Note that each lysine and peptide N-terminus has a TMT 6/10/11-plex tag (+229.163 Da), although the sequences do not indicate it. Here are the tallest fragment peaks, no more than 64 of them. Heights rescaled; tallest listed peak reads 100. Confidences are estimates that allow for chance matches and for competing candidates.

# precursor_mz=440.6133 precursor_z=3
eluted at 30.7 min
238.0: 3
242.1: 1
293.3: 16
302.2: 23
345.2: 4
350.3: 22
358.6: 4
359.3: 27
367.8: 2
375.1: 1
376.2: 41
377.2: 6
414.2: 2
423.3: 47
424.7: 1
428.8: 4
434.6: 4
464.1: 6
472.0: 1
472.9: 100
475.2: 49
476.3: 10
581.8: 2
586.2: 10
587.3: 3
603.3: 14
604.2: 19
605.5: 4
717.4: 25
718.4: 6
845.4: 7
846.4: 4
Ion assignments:
y1 +K 376.2
y2 +V 475.2
y2 2+ 238.0
y3 +Q 603.3
y3 2+ 302.2
y4 2+ +I 358.6
b4 604.2
b5 +I 717.4
b6 +Q 845.4
b6 2+ 423.3
b7 2+ +V 472.9
b5-H2O 2+ or y4-NH3 2+ 350.3
b4-H2O or y3-NH3 586.2
parent-H2O 3+ 434.6
y1 13C 377.2
y2 13C 476.3
b5 13C 718.4
b6 13C 846.4
Top candidate: LSSSIQVK, 95%
Modified residues: only the fixed ones
Monoisotopic mass: 1318.8226 Da
Mass error: -3.4 ppm
Matched intensity: 84%
Bonds covered: 4 of 7
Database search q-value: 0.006
From protein: ELL-associated factor 1 (EAF1, Q96JC9)
Residues: 102-109

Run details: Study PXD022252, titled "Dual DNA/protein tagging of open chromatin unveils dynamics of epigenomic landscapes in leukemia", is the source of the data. The sample comes from Homo sapiens. Experimental condition: material: nuclear lysate; extract: streptavidin enrichment of biotin-tagged chromatin proteins. Protease used: trypsin. Fragmentation: CID; instrument: LTQ Orbitrap. Fragment tolerance: 0.5 m/z.